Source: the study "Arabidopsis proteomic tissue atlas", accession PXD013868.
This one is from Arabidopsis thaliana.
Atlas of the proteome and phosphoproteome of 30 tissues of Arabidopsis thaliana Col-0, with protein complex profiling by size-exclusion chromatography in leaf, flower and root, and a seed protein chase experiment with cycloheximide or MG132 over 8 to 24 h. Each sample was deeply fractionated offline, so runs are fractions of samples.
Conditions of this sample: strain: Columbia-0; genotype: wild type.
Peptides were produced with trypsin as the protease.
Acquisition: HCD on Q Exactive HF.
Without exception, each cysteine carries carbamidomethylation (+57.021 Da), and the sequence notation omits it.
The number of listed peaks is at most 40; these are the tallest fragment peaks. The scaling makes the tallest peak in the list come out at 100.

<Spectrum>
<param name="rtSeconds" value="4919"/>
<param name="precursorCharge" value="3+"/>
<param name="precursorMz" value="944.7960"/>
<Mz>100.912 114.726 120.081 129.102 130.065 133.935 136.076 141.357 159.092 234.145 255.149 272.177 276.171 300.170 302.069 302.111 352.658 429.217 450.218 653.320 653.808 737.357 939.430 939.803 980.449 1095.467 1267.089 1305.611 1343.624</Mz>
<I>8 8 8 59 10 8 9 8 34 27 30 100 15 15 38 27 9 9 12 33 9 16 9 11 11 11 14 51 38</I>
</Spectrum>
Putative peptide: WLEDGNIHSSIFKPIDSSQIDTDSK
How sure: 90%
Modified residues: none; Calculated mass: 2831.3614 Da; Precursor mass error: +1.7 ppm; Intensity explained: 69%; Cleavages seen: 8 of 24; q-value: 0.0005; Neutral mass: 2831.366 Da
Peak annotations: 234.145 [y2] | 450.218 [y4] | 980.449 [y9] | 1095.467 [y10] | 1305.611 [y12] | 653.320 [y12^2] | 1267.089 [y23^2] | 300.170 [b2] | 429.217 [b3] | 1343.624 [b24^2] | 129.102 [y1-18] | 272.177 [a2] | 276.171 [int(FK)] | 120.081 [Imm-F] | 159.092 [Imm-W]